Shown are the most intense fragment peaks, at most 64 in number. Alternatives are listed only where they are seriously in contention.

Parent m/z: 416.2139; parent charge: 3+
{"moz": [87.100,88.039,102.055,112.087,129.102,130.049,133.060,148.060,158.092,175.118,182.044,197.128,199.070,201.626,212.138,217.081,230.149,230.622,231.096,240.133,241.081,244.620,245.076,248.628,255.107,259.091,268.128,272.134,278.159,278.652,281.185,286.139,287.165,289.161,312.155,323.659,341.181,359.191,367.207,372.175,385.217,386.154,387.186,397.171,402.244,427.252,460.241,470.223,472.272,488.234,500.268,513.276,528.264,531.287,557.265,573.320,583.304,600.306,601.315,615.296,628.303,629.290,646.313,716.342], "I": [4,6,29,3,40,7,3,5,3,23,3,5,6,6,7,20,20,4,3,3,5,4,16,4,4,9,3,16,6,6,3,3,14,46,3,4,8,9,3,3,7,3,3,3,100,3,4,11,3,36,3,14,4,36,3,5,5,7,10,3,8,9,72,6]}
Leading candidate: VGETTIDELNR [55%]; or VGETTIDLENR [20%]
The order of two neighbouring residues is in doubt.
Observed mass: 1245.620 Da
Peak labels, taking the likeliest candidate: [(402.244, "y3"), (646.313, "y5"), (289.161, "y2"), (129.102, "a2"), (488.234, "b5"), (531.287, "y4"), (102.055, "Imm-E"), (175.118, "y1"), (217.081, "int(DE-CO)"), (272.134, "y2-NH3"), (245.076, "int(DE)"), (513.276, "y4-H2O"), (470.223, "b5-H2O"), (601.315, "b6"), (359.191, "a4"), (629.290, "y5-NH3"), (628.303, "y5-H2O"), (385.217, "y3-NH3"), (201.626, "y3++"), (88.039, "Imm-D"), (716.342, "b7"), (583.304, "b6-H2O"), (573.320, "a6"), (323.659, "y5++"), (460.241, "a5"), (112.087, "Imm-R-NH3"), (158.092, "y1-NH3"), (387.186, "b4"), (268.128, "b3-H2O"), (286.139, "b3"), (231.096, "int(ET)")]

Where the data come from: Species listed for the study: Homo sapiens and Mus musculus. Cleaved with trypsin. The instrument in this experiment was Q Exactive.